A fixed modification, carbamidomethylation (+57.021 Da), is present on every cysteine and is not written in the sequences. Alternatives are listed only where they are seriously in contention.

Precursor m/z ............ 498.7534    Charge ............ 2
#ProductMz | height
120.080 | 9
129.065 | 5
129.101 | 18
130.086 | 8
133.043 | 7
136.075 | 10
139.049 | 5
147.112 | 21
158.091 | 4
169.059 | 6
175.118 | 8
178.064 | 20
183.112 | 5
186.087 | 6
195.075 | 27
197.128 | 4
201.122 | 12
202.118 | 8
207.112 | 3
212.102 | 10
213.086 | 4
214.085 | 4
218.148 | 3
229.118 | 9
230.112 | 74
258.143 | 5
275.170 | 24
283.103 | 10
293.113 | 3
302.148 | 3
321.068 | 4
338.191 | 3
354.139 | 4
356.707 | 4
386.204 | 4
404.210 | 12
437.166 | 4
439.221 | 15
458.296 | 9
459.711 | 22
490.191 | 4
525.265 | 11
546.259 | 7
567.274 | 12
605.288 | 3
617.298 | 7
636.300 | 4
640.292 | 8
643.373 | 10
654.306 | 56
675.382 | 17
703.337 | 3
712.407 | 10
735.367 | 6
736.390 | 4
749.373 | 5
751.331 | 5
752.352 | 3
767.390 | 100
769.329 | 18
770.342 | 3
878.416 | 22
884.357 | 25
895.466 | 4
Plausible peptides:
- TQLSYEGAK [0.99]
Modifications: none | Calculated monoisotopic mass: 995.4924 Da | Precursor mass error: -0.1 ppm | Cleavages seen: 7 of 8 | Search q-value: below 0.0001 | Source protein: F-box C protein (fbxc-52, O61206) | Protein positions: 7-15 | Taxon: Caenorhabditis elegans | Residues whose order the peaks leave open: T1-Q2
Interpreted peaks:
* 129.065 = int(GA)
* 129.101 = y1-H2O+
* 130.086 = y1-NH3+
* 136.075 = Imm-Y
* 147.112 = y1+
* 201.122 = y2-NH3+
* 202.118 = a2+
* 212.102 = b2-H2O+
* 213.086 = b2-NH3+
* 218.148 = y2+
* 230.112 = b2+
* 258.143 = y3-NH3+
* 275.170 = y3+
* 293.113 = int(YE)
* 386.204 = y4-H2O+
* 404.210 = y4+
* 437.166 = int(SYEG)
* 439.221 = y8-H2O++
* 567.274 = y5+
* 636.300 = y6-H2O+
* 654.306 = y6+
* 749.373 = y7-H2O+
* 767.390 = y7+
* 878.416 = y8-NH3+

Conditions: The sample analysed here came from Caenorhabditis elegans. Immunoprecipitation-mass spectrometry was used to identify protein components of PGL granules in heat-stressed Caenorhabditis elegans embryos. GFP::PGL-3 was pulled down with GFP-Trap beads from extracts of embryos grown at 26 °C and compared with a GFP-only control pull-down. Recorded for this sample: material: embryos; treatment: heat stress (26 °C); extract: GFP-Trap immunoprecipitation. The proteins had been digested by trypsin. MS2 spectra: HCD, acquired on Orbitrap Exploris 480.